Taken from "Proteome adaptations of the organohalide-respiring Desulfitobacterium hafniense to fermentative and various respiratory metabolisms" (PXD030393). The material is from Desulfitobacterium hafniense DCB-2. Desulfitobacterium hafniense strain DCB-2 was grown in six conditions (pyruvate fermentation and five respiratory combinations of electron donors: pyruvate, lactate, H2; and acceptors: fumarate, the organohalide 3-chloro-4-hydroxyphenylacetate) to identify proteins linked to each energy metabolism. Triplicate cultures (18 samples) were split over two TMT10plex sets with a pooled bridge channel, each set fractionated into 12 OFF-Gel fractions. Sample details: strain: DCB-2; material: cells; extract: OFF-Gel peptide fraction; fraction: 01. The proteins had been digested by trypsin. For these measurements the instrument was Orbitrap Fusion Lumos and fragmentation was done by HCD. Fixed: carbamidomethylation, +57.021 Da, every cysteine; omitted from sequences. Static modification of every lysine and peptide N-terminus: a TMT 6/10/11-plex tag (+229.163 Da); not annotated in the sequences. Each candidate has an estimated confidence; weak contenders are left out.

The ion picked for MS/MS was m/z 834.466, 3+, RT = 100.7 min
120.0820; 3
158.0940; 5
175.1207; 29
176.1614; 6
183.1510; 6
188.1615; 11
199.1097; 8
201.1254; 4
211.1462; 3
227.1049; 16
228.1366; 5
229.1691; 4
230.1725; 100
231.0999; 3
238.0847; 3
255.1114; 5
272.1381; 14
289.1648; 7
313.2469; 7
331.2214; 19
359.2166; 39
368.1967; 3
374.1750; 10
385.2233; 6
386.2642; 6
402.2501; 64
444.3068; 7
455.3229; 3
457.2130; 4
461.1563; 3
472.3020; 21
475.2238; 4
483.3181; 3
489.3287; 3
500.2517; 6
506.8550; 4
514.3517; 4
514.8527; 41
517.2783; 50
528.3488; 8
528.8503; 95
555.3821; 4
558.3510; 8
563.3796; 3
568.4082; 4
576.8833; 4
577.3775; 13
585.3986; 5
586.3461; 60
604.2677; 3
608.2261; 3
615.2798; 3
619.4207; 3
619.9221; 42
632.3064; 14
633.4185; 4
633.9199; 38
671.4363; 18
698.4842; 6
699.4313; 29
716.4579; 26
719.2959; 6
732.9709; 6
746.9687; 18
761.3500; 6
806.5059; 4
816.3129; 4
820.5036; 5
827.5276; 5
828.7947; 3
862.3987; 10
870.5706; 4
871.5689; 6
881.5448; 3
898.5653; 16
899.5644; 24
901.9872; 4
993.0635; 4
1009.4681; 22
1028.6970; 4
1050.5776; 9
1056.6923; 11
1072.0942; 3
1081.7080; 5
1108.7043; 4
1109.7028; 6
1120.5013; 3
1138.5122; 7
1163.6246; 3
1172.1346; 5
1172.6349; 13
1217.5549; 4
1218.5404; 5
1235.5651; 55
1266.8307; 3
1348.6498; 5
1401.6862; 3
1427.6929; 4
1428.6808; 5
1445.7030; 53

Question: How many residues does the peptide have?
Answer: Length: 17 residues.

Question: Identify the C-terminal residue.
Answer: Arginine (R).

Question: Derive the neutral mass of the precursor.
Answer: (m/z − 1.00728) × 3 = 2500.376 Da.

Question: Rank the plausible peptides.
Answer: ELNLKPLPEFTEDDLNR, 99%

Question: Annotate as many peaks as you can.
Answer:
* 120.0820 = imm. F
* 158.0940 = y_1-NH3
* 175.1207 = y_1
* 183.1510 = internal PL-CO
* 199.1097 = internal PE-CO
* 211.1462 = internal PL
* 227.1049 = internal PE
* 228.1366 = internal LN
* 230.1725 = tag ion
* 231.0999 = internal TE
* 272.1381 = y_2-NH3
* 289.1648 = y_2
* 331.2214 = a_1
* 359.2166 = b_1
* 374.1750 = internal PEF
* 385.2233 = y_3-NH3
* 402.2501 = y_3
* 444.3068 = a_2
* 455.3229 = internal KP
* 461.1563 = internal TEDD
* 472.3020 = b_2
* 475.2238 = internal PEFT
* 500.2517 = y_4-NH3
* 517.2783 = y_4
* 528.8503 = b_5^2
* 558.3510 = a_3
* 568.4082 = internal LKP
* 577.3775 = b_6^2
* 585.3986 = internal NLK
* 586.3461 = b_3
* 604.2677 = internal PEFTE
* 615.2798 = y_5-NH3
* 632.3064 = y_5
* 633.9199 = b_7^2
* 671.4363 = a_4
* 698.4842 = internal LNLK
* 699.4313 = b_4
* 719.2959 = internal PEFTED
* 746.9687 = b_9^2
* 761.3500 = y_6
* 820.5036 = b_10^2
* 828.7947 = prec-NH3^3
* 862.3987 = y_7
* 901.9872 = y_13^2
* 993.0635 = b_13^2
* 1009.4681 = y_8
* 1028.6970 = a_5
* 1050.5776 = b_14^2
* 1056.6923 = b_5
* 1072.0942 = y_16^2
* 1120.5013 = y_9-H2O
* 1138.5122 = y_9
* 1217.5549 = y_10-H2O
* 1218.5404 = y_10-NH3
* 1235.5651 = y_10
* 1266.8307 = b_7
* 1348.6498 = y_11
* 1427.6929 = y_12-H2O
* 1428.6808 = y_12-NH3
* 1445.7030 = y_12